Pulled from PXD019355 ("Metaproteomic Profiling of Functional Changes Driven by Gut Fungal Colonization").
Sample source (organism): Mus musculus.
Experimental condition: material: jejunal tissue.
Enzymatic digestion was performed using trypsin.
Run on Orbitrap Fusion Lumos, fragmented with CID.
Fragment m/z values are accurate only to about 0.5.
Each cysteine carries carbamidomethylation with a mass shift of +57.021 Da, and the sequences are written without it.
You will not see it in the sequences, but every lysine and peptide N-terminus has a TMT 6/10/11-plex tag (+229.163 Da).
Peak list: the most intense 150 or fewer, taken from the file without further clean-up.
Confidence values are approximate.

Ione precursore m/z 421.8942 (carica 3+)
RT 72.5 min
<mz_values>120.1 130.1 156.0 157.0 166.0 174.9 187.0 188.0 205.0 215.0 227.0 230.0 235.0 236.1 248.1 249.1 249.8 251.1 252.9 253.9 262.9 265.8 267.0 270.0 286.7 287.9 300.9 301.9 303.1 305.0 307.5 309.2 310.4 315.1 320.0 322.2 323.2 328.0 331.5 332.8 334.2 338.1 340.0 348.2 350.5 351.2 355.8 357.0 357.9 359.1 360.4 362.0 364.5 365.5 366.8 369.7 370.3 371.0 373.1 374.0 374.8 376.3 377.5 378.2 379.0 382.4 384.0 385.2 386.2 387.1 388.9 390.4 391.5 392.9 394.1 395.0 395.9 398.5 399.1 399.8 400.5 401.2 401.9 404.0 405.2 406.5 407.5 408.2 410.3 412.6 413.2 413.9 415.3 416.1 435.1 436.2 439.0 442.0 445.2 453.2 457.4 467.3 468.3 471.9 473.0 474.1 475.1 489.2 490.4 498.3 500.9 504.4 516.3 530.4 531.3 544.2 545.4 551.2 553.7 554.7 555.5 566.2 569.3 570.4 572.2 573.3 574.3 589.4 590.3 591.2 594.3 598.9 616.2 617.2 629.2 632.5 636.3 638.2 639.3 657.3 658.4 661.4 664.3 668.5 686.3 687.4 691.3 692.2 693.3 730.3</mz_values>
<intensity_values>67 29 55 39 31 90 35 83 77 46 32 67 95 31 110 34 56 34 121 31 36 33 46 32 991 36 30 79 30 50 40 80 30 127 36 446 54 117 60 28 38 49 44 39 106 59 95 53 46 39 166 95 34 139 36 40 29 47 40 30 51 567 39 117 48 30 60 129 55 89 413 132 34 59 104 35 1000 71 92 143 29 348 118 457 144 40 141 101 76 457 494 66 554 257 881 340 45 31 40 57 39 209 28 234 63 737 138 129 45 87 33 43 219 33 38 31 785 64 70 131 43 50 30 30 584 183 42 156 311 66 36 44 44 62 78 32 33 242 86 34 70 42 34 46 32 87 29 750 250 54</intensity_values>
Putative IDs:
  EDAFHIFR (99%)
Mods: only the fixed ones | Formula: C56[13C]4H87N14[15N]O15 | Calculated monoisotopic mass: 1262.6611 Da | Matched intensity: 42% | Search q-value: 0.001 | Protein: Sodium/myo-inositol cotransporter 2 (Slc5a11, Q8K0E3) | Species: Mus musculus | Order taken from the database: E1-D2
Annotation:
174.9 y(1)+
322.2 y(2)+
435.1 y(3)+
572.2 y(4)+
286.7 y(4)++
360.4 y(5)++
395.9 y(6)++
474.1 b(2)+
692.2 b(4)+
415.3 b(5)++
471.9 b(6)++
545.4 b(7)++
436.2 y(3)+ iso1
475.1 b(2)+ iso1
573.3 y(4)+ iso1
693.3 b(4)+ iso1